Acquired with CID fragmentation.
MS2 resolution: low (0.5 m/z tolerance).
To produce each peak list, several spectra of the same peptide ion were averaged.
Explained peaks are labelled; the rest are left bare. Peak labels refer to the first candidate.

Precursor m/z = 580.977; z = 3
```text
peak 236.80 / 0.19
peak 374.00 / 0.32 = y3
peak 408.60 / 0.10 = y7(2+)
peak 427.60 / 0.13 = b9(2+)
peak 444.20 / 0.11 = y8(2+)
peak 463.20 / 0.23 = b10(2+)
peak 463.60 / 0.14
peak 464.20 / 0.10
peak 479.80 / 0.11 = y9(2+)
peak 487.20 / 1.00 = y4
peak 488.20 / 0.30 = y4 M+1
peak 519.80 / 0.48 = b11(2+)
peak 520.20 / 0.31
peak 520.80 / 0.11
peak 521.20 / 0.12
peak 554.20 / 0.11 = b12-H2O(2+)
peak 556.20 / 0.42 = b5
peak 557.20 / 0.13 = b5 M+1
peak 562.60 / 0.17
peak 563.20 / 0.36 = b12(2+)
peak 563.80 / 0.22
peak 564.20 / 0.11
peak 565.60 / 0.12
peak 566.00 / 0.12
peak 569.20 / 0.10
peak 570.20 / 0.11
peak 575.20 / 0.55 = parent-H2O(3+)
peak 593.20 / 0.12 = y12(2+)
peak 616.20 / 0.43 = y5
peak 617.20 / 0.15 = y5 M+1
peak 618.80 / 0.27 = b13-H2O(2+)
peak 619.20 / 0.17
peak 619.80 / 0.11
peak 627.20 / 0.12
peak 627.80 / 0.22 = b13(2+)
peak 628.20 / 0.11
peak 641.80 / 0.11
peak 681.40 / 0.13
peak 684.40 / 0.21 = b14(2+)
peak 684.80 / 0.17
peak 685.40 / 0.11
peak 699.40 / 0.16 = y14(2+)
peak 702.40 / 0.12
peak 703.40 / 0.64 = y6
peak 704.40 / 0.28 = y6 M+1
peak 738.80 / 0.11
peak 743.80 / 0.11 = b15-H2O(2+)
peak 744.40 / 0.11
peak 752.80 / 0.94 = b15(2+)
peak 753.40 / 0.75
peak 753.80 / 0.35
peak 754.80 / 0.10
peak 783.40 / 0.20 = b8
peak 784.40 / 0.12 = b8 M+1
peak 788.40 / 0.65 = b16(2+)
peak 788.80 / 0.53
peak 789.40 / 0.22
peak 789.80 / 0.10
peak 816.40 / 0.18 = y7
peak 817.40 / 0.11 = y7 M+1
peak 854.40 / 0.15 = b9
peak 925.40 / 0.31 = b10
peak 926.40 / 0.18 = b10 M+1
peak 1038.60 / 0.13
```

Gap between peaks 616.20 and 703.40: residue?
That is a gap of 87.20, so it matches serine (S) (residue mass 87.03).

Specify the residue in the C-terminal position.
Phenylalanine, symbol F.

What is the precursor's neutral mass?
1739.909 Da, obtained as 3 × (m/z − 1.00728).

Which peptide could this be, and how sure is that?
IDDLVGGLAALSELHAF
Confidence: near certain, 99%

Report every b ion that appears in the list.
b5, b8, b9, b10, b11, b12, b13, b14, b15 and b16.

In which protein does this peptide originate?
Hemoglobin subunit alpha (hbaa1, Q90487), residues 75 to 91.